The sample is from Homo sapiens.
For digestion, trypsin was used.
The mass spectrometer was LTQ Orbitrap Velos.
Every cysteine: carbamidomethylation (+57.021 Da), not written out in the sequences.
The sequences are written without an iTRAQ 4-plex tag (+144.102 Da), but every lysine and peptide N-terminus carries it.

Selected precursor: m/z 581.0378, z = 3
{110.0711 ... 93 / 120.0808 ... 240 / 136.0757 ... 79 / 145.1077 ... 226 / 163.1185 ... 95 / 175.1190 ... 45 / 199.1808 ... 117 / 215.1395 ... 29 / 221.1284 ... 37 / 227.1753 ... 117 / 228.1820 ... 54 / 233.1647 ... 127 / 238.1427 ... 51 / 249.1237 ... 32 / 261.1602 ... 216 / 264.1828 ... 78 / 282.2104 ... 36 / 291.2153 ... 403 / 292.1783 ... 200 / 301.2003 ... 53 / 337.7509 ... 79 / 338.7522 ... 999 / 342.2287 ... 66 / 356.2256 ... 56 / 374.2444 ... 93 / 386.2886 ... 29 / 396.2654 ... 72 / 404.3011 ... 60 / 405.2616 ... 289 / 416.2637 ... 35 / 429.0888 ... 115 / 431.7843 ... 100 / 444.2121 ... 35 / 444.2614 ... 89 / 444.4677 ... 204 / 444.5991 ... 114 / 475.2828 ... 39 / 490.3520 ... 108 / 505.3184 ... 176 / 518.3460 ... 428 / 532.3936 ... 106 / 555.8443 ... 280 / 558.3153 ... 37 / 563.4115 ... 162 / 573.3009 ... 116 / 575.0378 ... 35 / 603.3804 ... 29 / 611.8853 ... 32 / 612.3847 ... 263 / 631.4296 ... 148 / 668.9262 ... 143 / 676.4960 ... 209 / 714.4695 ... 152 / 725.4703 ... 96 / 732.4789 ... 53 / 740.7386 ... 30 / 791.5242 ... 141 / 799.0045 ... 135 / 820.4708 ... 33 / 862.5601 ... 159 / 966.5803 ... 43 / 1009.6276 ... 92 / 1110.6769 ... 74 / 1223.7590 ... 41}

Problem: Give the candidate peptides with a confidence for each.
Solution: FLLLTFADLKK (prob. 99%)

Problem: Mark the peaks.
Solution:
120.0808  imm F
145.1077  whole tag
199.1808  internal-LL-CO
215.1395  internal-LT
221.1284  internal-TF-CO
227.1753  internal-LL
249.1237  internal-TF
264.1828  a1
282.2104  y2++
291.2153  y1
292.1783  b1
338.7522  y3++
386.2886  internal-LK
396.2654  y4++
405.2616  b2
431.7843  y5++
490.3520  a3
505.3184  y6++
518.3460  b3
555.8443  y7++
563.4115  y2
575.0378  precursor-H2O+++
603.3804  y8-H2O++
612.3847  y8++
631.4296  b4
668.9262  y9++
676.4960  y3
714.4695  b5-H2O
725.4703  y10++
732.4789  b5
791.5242  y4
862.5601  y5
1009.6276  y6
1110.6769  y7
1223.7590  y8

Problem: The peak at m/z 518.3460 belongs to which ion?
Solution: m/z 518.3460 is labelled b3, which refers to the first 3 residues (FLL), charge 1+.

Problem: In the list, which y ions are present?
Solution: y1, y2, y3, y4, y5, y6, y7, y8, y9 and y10.

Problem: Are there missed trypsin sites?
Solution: 1 left uncut: after K10.

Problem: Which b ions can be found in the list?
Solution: b1, b2, b3, b4 and b5.